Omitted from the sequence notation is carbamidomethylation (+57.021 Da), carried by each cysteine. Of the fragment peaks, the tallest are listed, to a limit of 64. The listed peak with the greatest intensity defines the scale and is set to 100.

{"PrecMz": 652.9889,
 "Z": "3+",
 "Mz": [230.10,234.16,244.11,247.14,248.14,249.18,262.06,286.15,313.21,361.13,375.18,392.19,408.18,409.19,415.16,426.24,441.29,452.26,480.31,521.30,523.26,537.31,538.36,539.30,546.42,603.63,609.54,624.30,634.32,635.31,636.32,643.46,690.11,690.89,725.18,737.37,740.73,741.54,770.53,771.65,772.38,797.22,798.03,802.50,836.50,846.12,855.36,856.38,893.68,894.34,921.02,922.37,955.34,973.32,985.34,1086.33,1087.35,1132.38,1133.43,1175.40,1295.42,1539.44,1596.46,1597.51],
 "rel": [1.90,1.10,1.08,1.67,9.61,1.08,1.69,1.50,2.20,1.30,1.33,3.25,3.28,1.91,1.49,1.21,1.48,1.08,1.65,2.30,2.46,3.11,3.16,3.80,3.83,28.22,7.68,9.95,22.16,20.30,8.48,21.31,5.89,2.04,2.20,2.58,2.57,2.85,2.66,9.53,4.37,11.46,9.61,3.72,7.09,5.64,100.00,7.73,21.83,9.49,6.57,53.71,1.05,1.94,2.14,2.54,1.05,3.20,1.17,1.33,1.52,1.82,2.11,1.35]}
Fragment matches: 248.14 (y2 +PK[Label:2H(4)]), 770.53 (y6), 771.65 (y12(2+)), 836.50 (y13(2+) +E), 893.68 (y14(2+) +D), 922.37 (y15(2+) +G), 725.18 (b6), 1086.33 (b9 +TFI), 855.36 (b14(2+)), 1087.35 (b9 iso1)
Sequence: IGDEYFTFITDCK[Label:2H(4)]DPK[Label:2H(4)]
ID confidence: confident, 99%
Modifications: a SILAC label on K13 and a SILAC label on K16; Elemental formula: C88H121[2H]8N19O29S; Calculated mass: 1955.9426 Da; Mass error: +1.1 ppm; Matched intensity: 45%; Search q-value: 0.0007; Protein: T-complex protein 1 subunit gamma (CCT3, P49368); Position in protein: 355-370; Precursor neutral mass: 1955.945 Da; Stretches of unproven order: Y5-F6, T7-I9, D11-D14, P15-K16

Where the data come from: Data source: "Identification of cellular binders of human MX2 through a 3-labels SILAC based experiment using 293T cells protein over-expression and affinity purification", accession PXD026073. Derived from Homo sapiens. Sample details: strain: 293T; material: cell lysate; extract: streptavidin affinity purification. Proteins were cut into peptides with trypsin. Instrument = LTQ Orbitrap Velos. The fragment scans are low resolution (about ±0.5 m/z).